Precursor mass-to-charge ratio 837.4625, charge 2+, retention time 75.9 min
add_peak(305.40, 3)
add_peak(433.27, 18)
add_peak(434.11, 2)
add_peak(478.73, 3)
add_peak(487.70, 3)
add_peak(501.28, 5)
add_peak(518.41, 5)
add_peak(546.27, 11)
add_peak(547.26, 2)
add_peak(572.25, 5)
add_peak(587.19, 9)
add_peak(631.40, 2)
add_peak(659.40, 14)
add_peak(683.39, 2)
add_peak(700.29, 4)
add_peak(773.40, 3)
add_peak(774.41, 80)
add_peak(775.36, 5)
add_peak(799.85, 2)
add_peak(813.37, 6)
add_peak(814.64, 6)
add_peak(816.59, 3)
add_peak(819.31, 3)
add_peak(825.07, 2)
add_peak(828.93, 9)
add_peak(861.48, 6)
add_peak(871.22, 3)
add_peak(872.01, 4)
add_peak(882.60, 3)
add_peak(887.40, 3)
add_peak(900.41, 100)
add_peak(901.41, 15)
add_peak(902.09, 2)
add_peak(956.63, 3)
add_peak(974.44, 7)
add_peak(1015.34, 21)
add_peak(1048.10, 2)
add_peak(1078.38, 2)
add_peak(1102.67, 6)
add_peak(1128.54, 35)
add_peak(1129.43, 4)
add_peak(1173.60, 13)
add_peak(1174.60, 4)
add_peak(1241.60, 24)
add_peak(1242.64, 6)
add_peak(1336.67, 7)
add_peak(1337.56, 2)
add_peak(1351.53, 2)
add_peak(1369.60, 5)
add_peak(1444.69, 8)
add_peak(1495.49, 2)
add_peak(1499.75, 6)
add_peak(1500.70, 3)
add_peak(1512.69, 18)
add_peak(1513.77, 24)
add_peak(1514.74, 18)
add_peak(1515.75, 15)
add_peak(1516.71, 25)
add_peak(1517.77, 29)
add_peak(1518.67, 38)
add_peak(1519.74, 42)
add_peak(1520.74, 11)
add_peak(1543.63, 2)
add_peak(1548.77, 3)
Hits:
#1 [TMTpro]-QILDSLQAYYR (99%)
Modified residues: a TMTpro tag on the N-terminus | Molecular formula: C70[13C]7H121N17[15N]2O22 | Theoretical neutral mass: 1672.9109 Da | Matched intensity: 58% | Bond coverage: 10 of 10 | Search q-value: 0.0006 | Species: Homo sapiens
Assignments: y3 = 501.28; y4 = 572.25; y5 = 700.29; y6 = 813.37; y7 = 900.41; y8 = 1015.34; y9 = 1128.54; y10 = 1241.60; b1 = 433.27; b2 = 546.27; b3 = 659.40; b4 = 774.41; b5 = 861.48; b6 = 974.44; b7 = 1102.67; b8 = 1173.60; b9 = 1336.67; b10 = 1499.75; b6-H2O = 956.63; a2 = 518.41; a3 = 631.40; b1 13C = 434.11; b2 13C = 547.26; b4 13C = 775.36; y7 13C = 901.41; y9 13C = 1129.43; b8 13C = 1174.60; y10 13C = 1242.64; b9 13C = 1337.56; b10 13C = 1500.70

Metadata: Sample: Homo sapiens. Recorded for this sample: material: retina (macular punch inferior to fovea); mixed in multiplex: post-mortem interval 12 h and 18 h, 7 donors; fraction: high pH fraction 31% acetonitrile. The digestion used trypsin. Instrument: Orbitrap Eclipse; fragmentation: CID. The fragment scans are low resolution (about ±0.5 m/z).